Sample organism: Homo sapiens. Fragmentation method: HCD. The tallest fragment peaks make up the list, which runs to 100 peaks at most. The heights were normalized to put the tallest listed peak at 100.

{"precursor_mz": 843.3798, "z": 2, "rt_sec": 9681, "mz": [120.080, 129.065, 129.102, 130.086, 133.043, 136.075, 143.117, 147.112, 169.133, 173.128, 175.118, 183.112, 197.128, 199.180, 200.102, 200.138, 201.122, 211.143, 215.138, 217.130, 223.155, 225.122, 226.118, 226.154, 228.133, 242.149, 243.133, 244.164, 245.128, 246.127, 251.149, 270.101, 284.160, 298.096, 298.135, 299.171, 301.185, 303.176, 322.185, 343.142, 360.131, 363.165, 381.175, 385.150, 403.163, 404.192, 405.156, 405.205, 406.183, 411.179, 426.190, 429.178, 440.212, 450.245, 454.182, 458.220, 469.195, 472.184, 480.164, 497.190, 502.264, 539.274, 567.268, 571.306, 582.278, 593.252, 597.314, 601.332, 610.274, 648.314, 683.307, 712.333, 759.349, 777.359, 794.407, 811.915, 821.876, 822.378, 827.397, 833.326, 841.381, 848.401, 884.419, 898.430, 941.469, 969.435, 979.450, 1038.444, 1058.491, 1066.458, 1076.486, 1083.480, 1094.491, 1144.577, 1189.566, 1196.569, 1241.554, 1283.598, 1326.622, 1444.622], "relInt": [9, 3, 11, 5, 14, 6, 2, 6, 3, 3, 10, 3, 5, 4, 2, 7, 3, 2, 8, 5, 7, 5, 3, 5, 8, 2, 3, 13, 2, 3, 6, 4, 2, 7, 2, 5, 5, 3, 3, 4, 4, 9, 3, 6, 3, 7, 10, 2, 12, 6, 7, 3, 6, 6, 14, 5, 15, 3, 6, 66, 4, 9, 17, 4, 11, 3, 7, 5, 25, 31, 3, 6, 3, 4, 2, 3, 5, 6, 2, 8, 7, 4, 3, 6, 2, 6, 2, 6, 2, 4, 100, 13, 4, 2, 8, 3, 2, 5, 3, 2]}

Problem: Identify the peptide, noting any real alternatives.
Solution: [Carbamyl]-GVC[Carbamidomethyl]HIPMAEPFC[Carbamidomethyl]PK
Confidence in the match: 99%

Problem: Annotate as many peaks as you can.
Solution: 120.08 F immonium, 129.10 y1-H2O, 130.09 y1-NH3, 133.04 C(cam) immonium, 147.11 y1, 200.10 b2, 211.14 int. IP, 223.16 int. HI-CO, 226.15 y2-H2O, 244.16 y2, 245.13 int. PF, 251.15 int. HI, 270.10 int. C[Carbamidomethyl]H-CO, 298.10 int. C[Carbamidomethyl]H, 360.13 b3, 404.19 y3, 405.16 int. PFC[Carbamidomethyl], 411.18 int. C[Carbamidomethyl]HI, 429.18 int. PMAE, 469.20 a4, 497.19 b4, 582.28 a5, 610.27 b5, 648.31 y5, 759.35 y6-H2O, 777.36 y6, 848.40 y7, 1038.44 b9, 1076.49 y9, 1189.57 y10, 1326.62 y11

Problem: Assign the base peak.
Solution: The ion y9 gives the peak at m/z 1076.486; it corresponds to the last 9 residues (PMAEPFCPK), charge 1+.

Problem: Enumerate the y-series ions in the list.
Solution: y1, y2, y3, y5, y6, y7, y9, y10 and y11.

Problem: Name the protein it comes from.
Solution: S-methyl-5'-thioadenosine phosphorylase (MTAP, Q13126), residues 134 to 147.